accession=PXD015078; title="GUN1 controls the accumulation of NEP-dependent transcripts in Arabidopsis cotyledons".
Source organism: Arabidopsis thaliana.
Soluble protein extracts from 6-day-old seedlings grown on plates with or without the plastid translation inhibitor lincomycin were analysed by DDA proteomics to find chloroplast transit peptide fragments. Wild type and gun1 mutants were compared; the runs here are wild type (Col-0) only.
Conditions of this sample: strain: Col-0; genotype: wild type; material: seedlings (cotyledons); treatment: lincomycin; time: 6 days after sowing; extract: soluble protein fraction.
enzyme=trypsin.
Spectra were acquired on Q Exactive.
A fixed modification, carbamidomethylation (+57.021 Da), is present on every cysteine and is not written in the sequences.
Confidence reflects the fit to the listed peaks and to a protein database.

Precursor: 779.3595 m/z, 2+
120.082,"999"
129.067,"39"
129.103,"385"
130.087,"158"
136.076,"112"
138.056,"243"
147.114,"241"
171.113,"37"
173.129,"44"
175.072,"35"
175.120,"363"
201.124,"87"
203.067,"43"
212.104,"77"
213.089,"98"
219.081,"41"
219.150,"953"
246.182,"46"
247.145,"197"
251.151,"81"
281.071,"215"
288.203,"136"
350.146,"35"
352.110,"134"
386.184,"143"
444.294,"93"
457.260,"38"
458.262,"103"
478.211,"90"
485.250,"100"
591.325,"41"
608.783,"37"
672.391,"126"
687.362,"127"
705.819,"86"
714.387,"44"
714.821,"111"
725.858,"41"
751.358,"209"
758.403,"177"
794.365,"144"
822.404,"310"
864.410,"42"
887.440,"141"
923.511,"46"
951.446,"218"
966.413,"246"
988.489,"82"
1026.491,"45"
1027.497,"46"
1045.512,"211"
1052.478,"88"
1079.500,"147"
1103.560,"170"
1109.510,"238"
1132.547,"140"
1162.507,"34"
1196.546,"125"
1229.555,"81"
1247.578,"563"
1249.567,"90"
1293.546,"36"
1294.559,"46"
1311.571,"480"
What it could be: no peptide assigned